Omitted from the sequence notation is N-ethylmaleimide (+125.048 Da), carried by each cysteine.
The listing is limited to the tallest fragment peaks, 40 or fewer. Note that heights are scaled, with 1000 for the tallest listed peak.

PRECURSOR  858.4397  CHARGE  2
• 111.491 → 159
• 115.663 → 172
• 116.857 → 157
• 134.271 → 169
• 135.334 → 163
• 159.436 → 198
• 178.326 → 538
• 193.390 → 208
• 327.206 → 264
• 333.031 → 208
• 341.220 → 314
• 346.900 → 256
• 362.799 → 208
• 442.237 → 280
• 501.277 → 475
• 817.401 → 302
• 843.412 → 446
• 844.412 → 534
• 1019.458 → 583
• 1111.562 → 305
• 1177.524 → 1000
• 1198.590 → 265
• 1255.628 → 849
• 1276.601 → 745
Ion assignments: 501.28 y4 | 817.40 y7 | 1019.46 y9 | 1177.52 y11 | 1276.60 y12 | 341.22 b4 | 1198.59 b13-NH3
First choice: GGIIVVSASDGQMPQTR - 0.90
Modified residues: none
Elemental formula: C71H122N22O25S
Explained intensity: 42%
Cleavages seen: 6 of 16
Specificity: one end was not made by the enzyme

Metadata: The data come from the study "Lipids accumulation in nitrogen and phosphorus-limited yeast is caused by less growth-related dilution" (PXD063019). The study covers Yarrowia lipolytica and Rhodotorula toruloides. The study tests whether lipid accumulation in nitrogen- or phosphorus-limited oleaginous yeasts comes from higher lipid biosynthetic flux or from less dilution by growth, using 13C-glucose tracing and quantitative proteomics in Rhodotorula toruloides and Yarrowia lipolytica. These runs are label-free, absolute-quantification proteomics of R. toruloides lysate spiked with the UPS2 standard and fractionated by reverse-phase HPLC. Experimental condition: strain: IFO0880; material: cells; method: label-free data-dependent acquisition, Orbitrap Fusion Lumos. Peptides were generated by digestion with trypsin. Fragmentation was done with HCD.